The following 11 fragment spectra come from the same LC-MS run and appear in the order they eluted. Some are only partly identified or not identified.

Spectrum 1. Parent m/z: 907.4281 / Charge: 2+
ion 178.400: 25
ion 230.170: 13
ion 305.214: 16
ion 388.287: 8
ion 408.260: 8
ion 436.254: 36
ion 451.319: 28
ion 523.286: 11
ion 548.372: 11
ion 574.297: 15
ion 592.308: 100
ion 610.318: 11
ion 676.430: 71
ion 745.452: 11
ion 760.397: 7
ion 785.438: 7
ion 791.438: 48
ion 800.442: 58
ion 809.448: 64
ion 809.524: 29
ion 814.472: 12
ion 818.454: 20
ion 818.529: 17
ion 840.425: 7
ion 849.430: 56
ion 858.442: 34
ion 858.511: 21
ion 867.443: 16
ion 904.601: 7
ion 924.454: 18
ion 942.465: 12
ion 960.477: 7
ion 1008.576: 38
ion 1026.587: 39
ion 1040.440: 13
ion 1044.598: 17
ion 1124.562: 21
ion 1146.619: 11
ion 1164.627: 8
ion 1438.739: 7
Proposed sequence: [+304.2071]-MSS[+79.9663]PPSS[+79.9663]PQK[+304.2071], 90%
Peak labels: 305.214 -> cleaved tag, 408.260 -> a_1, 436.254 -> b_1, 451.319 -> y_1, 523.286 -> b_2, 592.308 -> b_3-H3PO4, 676.430 -> y_3, 745.452 -> y_4-H3PO4, 858.442 -> parent-H3PO4²⁺, 1026.587 -> y_7-H3PO4, 1040.440 -> b_7-H3PO4, 1124.562 -> y_7

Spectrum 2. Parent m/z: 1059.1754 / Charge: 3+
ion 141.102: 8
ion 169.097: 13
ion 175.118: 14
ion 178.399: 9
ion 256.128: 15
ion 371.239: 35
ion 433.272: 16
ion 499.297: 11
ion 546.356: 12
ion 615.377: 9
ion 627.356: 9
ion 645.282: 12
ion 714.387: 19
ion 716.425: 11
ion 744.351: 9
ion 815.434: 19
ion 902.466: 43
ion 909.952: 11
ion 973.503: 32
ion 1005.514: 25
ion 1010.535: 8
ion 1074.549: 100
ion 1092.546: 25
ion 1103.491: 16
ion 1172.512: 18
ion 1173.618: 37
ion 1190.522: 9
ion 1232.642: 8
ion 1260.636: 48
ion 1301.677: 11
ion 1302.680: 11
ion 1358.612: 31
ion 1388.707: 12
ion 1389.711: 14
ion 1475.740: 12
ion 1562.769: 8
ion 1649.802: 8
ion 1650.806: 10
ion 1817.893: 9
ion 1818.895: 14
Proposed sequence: [+304.2071]-QLS[+79.9663]TSSDSPAPASSSSQVTASTSQQPVR, 60% / [+304.2071]-QLSTS[+79.9663]SDSPAPASSSSQVTASTSQQPVR, 15% / [+304.2071]-QLST[+79.9663]SSDSPAPASSSSQVTASTSQQPVR, 10% / [+304.2071]-QLSTSS[+79.9663]DSPAPASSSSQVTASTSQQPVR, 5%
The fragments leave the site open.
Peak labels (first sequence): 141.102 -> int(PA-CO), 169.097 -> int(PA), 175.118 -> y_1, 256.128 -> int(SPA), 371.239 -> y_3, 433.272 -> b_1, 499.297 -> y_4, 546.356 -> b_2, 615.377 -> b_3-H3PO4, 627.356 -> y_5, 714.387 -> y_6, 716.425 -> b_4-H3PO4, 815.434 -> y_7, 902.466 -> y_8, 973.503 -> y_9, 1005.514 -> b_7-H3PO4, 1074.549 -> y_10, 1092.546 -> b_8-H3PO4, 1103.491 -> b_7, 1172.512 -> b_8-H2O, 1173.618 -> y_11, 1190.522 -> b_8, 1260.636 -> b_10-H3PO4, 1301.677 -> y_12, 1302.680 -> y_12 13C, 1358.612 -> b_10, 1388.707 -> y_13, 1389.711 -> y_13 13C, 1475.740 -> y_14, 1562.769 -> y_15, 1649.802 -> y_16, 1650.806 -> y_16 13C, 1817.893 -> y_18, 1818.895 -> y_18 13C

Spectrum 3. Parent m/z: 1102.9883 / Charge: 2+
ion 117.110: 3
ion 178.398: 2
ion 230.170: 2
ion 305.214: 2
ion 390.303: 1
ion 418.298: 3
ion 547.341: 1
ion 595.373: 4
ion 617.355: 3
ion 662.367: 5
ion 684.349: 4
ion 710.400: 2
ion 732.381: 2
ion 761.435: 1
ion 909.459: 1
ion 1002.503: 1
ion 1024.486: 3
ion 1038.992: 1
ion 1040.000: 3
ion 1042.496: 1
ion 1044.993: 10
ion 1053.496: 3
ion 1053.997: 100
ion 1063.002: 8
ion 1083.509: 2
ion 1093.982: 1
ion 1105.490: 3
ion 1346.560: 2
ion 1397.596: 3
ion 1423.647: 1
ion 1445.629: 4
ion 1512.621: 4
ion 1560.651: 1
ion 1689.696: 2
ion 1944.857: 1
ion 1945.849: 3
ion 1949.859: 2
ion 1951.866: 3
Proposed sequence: [+304.2071]-LEDPC[+57.0215]PPS[+79.9663]FC[+57.0215]S[+79.9663]K[+304.2071], 90%
Peak labels: 305.214 -> cleaved tag, 390.303 -> a_1, 418.298 -> b_1, 547.341 -> b_2, 662.367 -> b_3, 1053.997 -> parent-H3PO4²⁺, 1093.982 -> parent-H2O²⁺, 1445.629 -> y_9-H3PO4, 1560.651 -> y_10-H3PO4, 1689.696 -> y_11-H3PO4

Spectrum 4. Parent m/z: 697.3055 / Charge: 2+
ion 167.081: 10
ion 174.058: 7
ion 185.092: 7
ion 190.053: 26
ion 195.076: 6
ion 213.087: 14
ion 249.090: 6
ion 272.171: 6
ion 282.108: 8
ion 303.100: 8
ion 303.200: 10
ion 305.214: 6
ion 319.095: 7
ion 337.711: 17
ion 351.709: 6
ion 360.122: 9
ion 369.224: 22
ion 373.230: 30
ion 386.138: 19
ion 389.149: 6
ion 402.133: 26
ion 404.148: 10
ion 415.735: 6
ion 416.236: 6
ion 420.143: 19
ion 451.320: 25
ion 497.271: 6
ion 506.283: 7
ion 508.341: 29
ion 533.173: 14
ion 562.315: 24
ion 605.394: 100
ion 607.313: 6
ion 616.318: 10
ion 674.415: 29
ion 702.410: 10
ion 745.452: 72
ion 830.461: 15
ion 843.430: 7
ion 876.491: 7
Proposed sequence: [+42.0106]-M[+15.9949]ETMAS[+79.9663]PGK[+304.2071], 80% / [+42.0106]-METM[+15.9949]AS[+79.9663]PGK[+304.2071], 20%
The fragments leave the site open.
Peak labels (first sequence): 190.053 -> b_1, 305.214 -> cleaved tag, 319.095 -> b_2, 337.711 -> y_4-H3PO4²⁺, 373.230 -> y_5-H3PO4²⁺, 402.133 -> b_3-H2O, 420.143 -> b_3, 451.320 -> y_1, 508.341 -> y_2, 533.173 -> b_4-H2O, 605.394 -> y_3, 674.415 -> y_4-H3PO4, 745.452 -> y_5-H3PO4, 843.430 -> y_5, 876.491 -> y_6-H3PO4

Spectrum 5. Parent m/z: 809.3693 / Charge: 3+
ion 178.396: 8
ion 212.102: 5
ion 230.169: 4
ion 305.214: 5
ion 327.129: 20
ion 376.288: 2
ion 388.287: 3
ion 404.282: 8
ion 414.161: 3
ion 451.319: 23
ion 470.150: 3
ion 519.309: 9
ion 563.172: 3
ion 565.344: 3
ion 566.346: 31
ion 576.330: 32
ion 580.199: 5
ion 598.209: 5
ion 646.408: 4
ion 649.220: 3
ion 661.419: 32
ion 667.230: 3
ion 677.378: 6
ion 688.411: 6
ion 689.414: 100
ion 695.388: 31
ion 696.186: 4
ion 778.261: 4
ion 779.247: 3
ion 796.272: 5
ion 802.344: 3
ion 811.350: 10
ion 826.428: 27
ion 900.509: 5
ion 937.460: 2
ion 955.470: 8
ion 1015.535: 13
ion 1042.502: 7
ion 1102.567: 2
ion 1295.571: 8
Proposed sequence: [+304.2071]-VDGIPNDSS[+79.9663]DSEMEDK[+304.2071], 85% / [+304.2071]-VDGIPNDS[+79.9663]SDSEMEDK[+304.2071], 5% / [+304.2071]-VDGIPNDSSDS[+79.9663]EMEDK[+304.2071], 5%
The fragments leave the site open.
Peak labels (first sequence): 212.102 -> int(PN), 305.214 -> cleaved tag, 327.129 -> int(PND), 376.288 -> a_1, 404.282 -> b_1, 414.161 -> int(PNDS), 451.319 -> y_1, 519.309 -> b_2, 566.346 -> y_2, 576.330 -> b_3, 661.419 -> a_4, 677.378 -> y_3-H2O, 689.414 -> b_4, 695.388 -> y_3, 696.186 -> int(PNDSS[+79.9663]D), 826.428 -> y_4, 900.509 -> b_6, 937.460 -> y_5-H2O, 955.470 -> y_5, 1015.535 -> b_7, 1042.502 -> y_6, 1102.567 -> b_8

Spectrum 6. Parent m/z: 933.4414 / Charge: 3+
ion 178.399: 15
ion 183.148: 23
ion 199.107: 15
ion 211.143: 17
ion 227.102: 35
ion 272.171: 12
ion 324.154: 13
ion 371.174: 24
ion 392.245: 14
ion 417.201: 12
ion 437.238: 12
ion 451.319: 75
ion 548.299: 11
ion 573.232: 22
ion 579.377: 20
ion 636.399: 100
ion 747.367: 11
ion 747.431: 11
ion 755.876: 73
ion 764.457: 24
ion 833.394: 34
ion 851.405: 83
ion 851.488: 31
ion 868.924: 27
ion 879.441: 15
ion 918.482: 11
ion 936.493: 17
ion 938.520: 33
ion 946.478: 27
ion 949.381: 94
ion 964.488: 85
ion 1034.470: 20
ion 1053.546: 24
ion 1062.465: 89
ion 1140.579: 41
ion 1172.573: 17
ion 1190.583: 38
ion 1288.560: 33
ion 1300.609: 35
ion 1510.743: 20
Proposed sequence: [+304.2071]-SSS[+79.9663]TSDIPEPLC[+57.0215]SDSSQGQK[+304.2071], 40% / [+304.2071]-SS[+79.9663]STSDIPEPLC[+57.0215]SDSSQGQK[+304.2071], 25% / [+304.2071]-SSSTS[+79.9663]DIPEPLC[+57.0215]SDSSQGQK[+304.2071], 20% / [+304.2071]-SSST[+79.9663]SDIPEPLC[+57.0215]SDSSQGQK[+304.2071], 15%
The fragments leave the site open.
Peak labels (first sequence): 183.148 -> int(IP-CO), 199.107 -> int(PE-CO), 211.143 -> int(IP), 227.102 -> int(PE), 324.154 -> int(PEP), 371.174 -> int(PLC[+57.0215]), 392.245 -> b_1, 437.238 -> int(IPEP), 451.319 -> y_1, 548.299 -> b_3-H3PO4, 573.232 -> int(PLC[+57.0215]SD), 579.377 -> y_2, 636.399 -> y_3, 747.367 -> y_11-NH3²⁺, 747.431 -> y_4-NH3, 755.876 -> y_11²⁺, 764.457 -> y_4, 851.405 -> b_6-H3PO4, 851.488 -> y_5, 868.924 -> y_13²⁺, 938.520 -> y_6, 949.381 -> b_6, 964.488 -> b_7-H3PO4, 1034.470 -> a_7, 1053.546 -> y_7, 1062.465 -> b_7, 1140.579 -> y_8, 1190.583 -> b_9-H3PO4, 1288.560 -> b_9, 1300.609 -> y_9, 1510.743 -> y_11

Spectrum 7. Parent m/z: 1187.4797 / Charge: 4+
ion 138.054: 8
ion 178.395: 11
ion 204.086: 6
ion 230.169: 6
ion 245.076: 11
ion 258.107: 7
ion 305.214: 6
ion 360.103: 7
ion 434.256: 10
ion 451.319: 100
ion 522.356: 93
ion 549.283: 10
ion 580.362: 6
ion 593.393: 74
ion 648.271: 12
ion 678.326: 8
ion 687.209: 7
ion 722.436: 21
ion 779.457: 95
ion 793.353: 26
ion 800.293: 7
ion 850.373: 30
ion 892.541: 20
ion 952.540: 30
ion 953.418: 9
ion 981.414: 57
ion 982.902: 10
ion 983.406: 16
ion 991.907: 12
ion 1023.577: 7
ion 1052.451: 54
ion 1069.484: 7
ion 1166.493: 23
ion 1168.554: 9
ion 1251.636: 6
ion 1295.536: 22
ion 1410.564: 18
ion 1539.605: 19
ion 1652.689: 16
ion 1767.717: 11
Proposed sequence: [+304.2071]-EDEDGMANEDELDNTYTGS[+79.9663]GDEDALS[+79.9663]EEDDELGEAAK[+304.2071], 35% / [+304.2071]-EDEDGMANEDELDNTYT[+79.9663]GSGDEDALS[+79.9663]EEDDELGEAAK[+304.2071], 15% / [+304.2071]-EDEDGMANEDELDNTYT[+79.9663]GS[+79.9663]GDEDALSEEDDELGEAAK[+304.2071], 15% / [+304.2071]-EDEDGMANEDELDNT[+79.9663]YTGSGDEDALS[+79.9663]EEDDELGEAAK[+304.2071], 10%
The fragments leave the site open.
Peak labels (first sequence): 245.076 -> int(DE), 258.107 -> int(GEA), 305.214 -> cleaved tag, 360.103 -> int(DED), 434.256 -> b_1, 451.319 -> y_1, 522.356 -> y_2, 549.283 -> b_2, 593.393 -> y_3, 678.326 -> b_3, 722.436 -> y_4, 779.457 -> y_5, 793.353 -> b_4, 850.373 -> b_5, 892.541 -> y_6, 953.418 -> a_6, 981.414 -> b_6, 1052.451 -> b_7, 1166.493 -> b_8, 1251.636 -> y_9, 1295.536 -> b_9, 1410.564 -> b_10, 1539.605 -> b_11, 1652.689 -> b_12, 1767.717 -> b_13

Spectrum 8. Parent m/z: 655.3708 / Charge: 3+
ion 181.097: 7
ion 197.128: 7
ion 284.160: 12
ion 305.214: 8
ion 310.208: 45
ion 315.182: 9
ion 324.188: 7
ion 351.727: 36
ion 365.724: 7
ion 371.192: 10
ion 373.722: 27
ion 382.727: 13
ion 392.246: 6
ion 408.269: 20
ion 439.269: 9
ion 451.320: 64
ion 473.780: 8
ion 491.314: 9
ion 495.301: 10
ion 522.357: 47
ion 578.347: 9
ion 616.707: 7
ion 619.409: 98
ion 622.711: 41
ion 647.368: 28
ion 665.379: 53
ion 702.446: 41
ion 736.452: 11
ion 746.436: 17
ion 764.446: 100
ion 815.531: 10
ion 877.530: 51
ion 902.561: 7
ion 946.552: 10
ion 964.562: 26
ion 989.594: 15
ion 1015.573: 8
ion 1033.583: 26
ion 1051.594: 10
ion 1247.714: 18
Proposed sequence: [+304.2071]-SVSSVLSSLT[+79.9663]PAK[+304.2071], 99%
Peak labels: 305.214 -> cleaved tag, 310.208 -> y_3²⁺, 351.727 -> y_4-H3PO4²⁺, 392.246 -> b_1, 408.269 -> y_5-H3PO4²⁺, 451.320 -> y_1, 491.314 -> b_2, 495.301 -> y_7-H3PO4²⁺, 522.357 -> y_2, 578.347 -> b_3, 619.409 -> y_3, 622.711 -> parent-H3PO4³⁺, 647.368 -> b_4-H2O, 665.379 -> b_4, 702.446 -> y_4-H3PO4, 736.452 -> a_5, 746.436 -> b_5-H2O, 764.446 -> b_5, 815.531 -> y_5-H3PO4, 877.530 -> b_6, 902.561 -> y_6-H3PO4, 946.552 -> b_7-H2O, 964.562 -> b_7, 989.594 -> y_7-H3PO4, 1033.583 -> b_8-H2O, 1051.594 -> b_8, 1247.714 -> b_10-H3PO4

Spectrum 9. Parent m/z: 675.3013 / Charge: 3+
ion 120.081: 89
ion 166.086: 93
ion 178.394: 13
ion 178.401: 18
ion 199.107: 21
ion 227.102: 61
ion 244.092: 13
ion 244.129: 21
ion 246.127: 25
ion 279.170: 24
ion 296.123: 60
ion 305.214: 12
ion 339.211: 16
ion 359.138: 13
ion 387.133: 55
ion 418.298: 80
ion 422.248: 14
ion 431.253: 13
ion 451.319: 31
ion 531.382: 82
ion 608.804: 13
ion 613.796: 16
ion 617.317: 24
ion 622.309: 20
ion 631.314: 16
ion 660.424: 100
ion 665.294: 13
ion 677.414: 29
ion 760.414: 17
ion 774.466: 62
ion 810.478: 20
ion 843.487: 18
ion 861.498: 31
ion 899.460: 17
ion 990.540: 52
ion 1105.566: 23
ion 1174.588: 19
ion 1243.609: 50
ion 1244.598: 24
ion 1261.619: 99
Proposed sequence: [+304.2071]-ILENSEDSS[+79.9663]PEC[+57.0215]LF, 60% / [+304.2071]-ILENSEDS[+79.9663]SPEC[+57.0215]LF, 40%
The fragments leave the site open.
Peak labels (first sequence): 120.081 -> imm(F), 166.086 -> y_1, 199.107 -> int(PE-CO), 227.102 -> int(PE), 244.092 -> int(EN), 279.170 -> y_2, 305.214 -> cleaved tag, 387.133 -> int(PEC[+57.0215]), 418.298 -> b_1, 531.382 -> b_2, 660.424 -> b_3, 665.294 -> y_5, 774.466 -> b_4, 843.487 -> b_5-H2O, 861.498 -> b_5, 990.540 -> b_6, 1105.566 -> b_7, 1174.588 -> b_8-H2O, 1261.619 -> b_9-H3PO4

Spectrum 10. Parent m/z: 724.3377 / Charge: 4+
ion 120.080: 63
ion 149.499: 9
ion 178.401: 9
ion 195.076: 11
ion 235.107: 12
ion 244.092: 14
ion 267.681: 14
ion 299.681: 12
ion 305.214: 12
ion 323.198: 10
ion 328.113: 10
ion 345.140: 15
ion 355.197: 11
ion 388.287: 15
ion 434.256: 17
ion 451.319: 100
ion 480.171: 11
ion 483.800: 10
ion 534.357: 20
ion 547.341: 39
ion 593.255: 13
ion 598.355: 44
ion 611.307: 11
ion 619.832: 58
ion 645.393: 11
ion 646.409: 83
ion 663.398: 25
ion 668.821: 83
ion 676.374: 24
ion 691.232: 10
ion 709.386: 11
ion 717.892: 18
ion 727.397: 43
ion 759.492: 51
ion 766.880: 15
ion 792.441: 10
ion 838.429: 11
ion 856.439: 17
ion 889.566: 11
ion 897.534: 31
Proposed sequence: [+304.2071]-ELVLS[+79.9663]S[+79.9663]PEDLTQDFEEM[+15.9949]K[+304.2071], 85%
Peak labels: 120.080 -> imm(F), 244.092 -> int(QD), 267.681 -> y_2-CH4SO²⁺, 299.681 -> y_2²⁺, 305.214 -> cleaved tag, 345.140 -> int(TQD), 355.197 -> y_3-H2O²⁺, 434.256 -> b_1, 451.319 -> y_1, 534.357 -> y_2-CH4SO, 547.341 -> b_2, 598.355 -> y_2, 646.409 -> b_3, 663.398 -> y_3-CH4SO, 709.386 -> y_3-H2O, 727.397 -> y_3, 759.492 -> b_4, 792.441 -> y_4-CH4SO, 838.429 -> y_4-H2O, 856.439 -> y_4

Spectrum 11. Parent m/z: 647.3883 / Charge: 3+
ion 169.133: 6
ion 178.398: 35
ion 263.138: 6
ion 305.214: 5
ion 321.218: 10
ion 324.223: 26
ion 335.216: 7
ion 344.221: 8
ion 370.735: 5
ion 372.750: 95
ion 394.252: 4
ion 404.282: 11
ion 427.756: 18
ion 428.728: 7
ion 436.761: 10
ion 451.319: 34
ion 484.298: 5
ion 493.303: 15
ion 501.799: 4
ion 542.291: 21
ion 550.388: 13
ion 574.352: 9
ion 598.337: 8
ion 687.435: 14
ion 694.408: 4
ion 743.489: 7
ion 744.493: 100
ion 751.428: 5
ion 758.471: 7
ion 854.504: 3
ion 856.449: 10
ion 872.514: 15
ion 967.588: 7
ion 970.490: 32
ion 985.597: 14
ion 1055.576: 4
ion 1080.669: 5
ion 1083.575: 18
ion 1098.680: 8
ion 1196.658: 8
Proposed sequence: [+304.2071]-VTS[+79.9663]LANLIPPVK[+304.2071], 70% / [+304.2071]-VT[+79.9663]SLANLIPPVK[+304.2071], 25%
The fragments leave the site open.
Peak labels (first sequence): 305.214 -> cleaved tag, 324.223 -> y_3²⁺, 372.750 -> y_4²⁺, 404.282 -> b_1, 451.319 -> y_1, 550.388 -> y_2, 574.352 -> b_3-H3PO4, 687.435 -> b_4-H3PO4, 744.493 -> y_4, 758.471 -> b_5-H3PO4, 856.449 -> b_5, 872.514 -> b_6-H3PO4, 970.490 -> b_6, 985.597 -> b_7-H3PO4, 1055.576 -> a_7, 1083.575 -> b_7, 1098.680 -> b_8-H3PO4, 1196.658 -> b_8

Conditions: The material is from Homo sapiens. Digestion was done with trypsin. MS instrument: Orbitrap Fusion Lumos | fragmentation: HCD.